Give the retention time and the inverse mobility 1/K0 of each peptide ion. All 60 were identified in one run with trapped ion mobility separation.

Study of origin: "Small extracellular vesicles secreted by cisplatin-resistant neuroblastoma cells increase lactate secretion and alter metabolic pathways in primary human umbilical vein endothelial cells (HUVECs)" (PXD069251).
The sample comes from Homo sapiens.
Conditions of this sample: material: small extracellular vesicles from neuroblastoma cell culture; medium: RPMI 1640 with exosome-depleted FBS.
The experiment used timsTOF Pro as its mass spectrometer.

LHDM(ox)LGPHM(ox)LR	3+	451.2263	12.1	0.794
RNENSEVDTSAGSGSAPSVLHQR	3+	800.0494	15.3	1.063
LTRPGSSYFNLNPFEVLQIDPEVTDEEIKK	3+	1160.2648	53.1	1.083
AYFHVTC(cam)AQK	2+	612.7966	14.4	0.908
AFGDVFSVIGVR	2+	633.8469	49.4	0.922
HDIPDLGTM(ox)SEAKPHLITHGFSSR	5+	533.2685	23.6	0.875
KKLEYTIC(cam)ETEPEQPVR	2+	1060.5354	20.1	1.155
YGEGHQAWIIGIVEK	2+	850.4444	37.5	1.075
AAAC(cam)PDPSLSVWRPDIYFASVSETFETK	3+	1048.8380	54.3	1.057
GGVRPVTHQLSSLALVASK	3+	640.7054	27.1	0.894
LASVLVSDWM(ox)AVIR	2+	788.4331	49.8	1.032
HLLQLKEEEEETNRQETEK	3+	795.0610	14.9	0.981
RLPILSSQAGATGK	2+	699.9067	19.9	0.973
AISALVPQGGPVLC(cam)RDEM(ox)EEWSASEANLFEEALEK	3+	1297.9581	52.7	1.135
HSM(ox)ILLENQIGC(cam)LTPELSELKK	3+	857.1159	40.5	1.014
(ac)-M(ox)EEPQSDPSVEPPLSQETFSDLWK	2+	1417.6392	54.1	1.331
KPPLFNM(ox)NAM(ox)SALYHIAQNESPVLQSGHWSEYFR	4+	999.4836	45.7	1.142
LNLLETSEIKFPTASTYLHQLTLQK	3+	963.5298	48.9	1.187
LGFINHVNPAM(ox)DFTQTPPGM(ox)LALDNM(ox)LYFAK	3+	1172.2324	49.5	1.091
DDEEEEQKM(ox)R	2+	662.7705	8.7	0.894
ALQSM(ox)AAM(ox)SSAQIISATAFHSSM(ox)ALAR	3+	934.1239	37.5	1.161
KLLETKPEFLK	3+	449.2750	21.9	0.804
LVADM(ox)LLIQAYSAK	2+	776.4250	41.9	1.032
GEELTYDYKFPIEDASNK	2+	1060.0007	34.2	1.188
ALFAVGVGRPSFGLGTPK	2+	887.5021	39.2	1.156
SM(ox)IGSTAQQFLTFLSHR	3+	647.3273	48.4	0.873
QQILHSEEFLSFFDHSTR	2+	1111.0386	42.0	1.201
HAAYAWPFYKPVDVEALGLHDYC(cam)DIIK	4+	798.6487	48.0	1.063
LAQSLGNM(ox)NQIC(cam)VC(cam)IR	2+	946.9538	31.3	1.101
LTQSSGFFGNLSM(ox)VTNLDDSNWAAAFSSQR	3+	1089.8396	55.9	1.072
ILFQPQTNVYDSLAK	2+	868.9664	40.2	1.091
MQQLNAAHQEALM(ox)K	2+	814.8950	14.5	1.108
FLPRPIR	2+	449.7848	17.2	0.856
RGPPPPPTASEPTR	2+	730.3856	11.2	0.987
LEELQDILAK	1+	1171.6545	37.4	1.004
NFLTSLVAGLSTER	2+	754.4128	56.5	1.011
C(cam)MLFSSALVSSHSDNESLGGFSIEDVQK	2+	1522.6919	51.6	1.388
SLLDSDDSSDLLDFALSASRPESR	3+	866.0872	52.1	1.064
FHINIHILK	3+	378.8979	29.1	0.721
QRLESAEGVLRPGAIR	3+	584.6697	21.4	0.865
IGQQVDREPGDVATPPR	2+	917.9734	17.1	1.098
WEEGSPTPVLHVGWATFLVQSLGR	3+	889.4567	56.5	0.966
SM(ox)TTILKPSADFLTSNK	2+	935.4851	31.1	1.120
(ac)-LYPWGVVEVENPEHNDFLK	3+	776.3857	51.3	1.005
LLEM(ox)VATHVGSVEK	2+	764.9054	23.2	1.062
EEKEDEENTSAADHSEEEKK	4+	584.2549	8.0	0.830
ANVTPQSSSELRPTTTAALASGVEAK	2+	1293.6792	27.3	1.298
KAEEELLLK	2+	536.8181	18.5	0.866
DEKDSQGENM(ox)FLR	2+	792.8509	17.6	1.001
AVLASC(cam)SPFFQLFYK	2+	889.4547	54.7	1.101
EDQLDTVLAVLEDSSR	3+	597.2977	55.8	0.876
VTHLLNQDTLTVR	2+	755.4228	24.5	1.028
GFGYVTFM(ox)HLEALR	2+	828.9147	39.6	1.102
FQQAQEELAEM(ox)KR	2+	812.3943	14.0	1.045
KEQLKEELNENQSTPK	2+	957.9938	11.5	1.102
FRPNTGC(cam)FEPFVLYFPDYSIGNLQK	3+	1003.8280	54.8	1.006
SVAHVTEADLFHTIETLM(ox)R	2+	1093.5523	43.8	1.273
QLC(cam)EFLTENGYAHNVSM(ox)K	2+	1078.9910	29.4	1.265
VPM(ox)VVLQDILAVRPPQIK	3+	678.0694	48.4	0.923
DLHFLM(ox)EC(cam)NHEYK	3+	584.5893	23.0	0.850